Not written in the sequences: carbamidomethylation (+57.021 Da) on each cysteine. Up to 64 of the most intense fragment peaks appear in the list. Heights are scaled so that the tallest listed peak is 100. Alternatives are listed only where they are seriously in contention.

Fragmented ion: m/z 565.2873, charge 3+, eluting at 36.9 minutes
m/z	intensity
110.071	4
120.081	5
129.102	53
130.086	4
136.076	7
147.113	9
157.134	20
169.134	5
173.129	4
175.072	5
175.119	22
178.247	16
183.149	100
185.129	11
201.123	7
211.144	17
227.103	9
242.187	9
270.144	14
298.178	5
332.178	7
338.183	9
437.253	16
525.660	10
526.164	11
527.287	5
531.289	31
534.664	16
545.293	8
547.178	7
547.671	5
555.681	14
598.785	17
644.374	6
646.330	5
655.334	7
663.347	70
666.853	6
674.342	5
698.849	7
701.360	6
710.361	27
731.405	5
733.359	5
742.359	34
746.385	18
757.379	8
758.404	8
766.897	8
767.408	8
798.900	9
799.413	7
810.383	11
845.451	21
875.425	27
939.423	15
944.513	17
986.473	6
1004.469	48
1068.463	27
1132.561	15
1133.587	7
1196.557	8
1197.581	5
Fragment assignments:
mz,ion
175.12,y1
338.18,y2
437.25,y3
663.35,y5
332.18,y5++
810.38,y6
939.42,y7
1068.46,y8
1196.56,y9
598.79,y9++
655.33,y10++
698.85,y11++
742.36,y12++
798.90,y13++
211.14,b2
298.18,b3
646.33,y5-NH3
746.39,y6-CH4SO
875.43,y7-CH4SO
1004.47,y8-CH4SO
1132.56,y9-CH4SO
710.36,y12-CH4SO++
733.36,y12-H2O++
766.90,y13-CH4SO++
183.15,a2
173.13,int IS-CO
175.07,int SS
201.12,int IS
227.10,int PE
242.19,int LK
136.08,immonium Y
Sequences that fit:
- PISSLKEEM[+15.9949]PEVYR (confidence 99%)
Modifications: oxidation on M9; Monoisotopic mass: 1692.8393 Da; Error: +0.5 ppm; Cleavages seen: 12 of 13; Stretches of unproven order: P10-E11

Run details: Taxonomy: Moorella thermoacetica ATCC 39073. Experimental condition: strain: ATCC 39073. enzyme=trypsin. Acquisition: HCD on Orbitrap Fusion Lumos.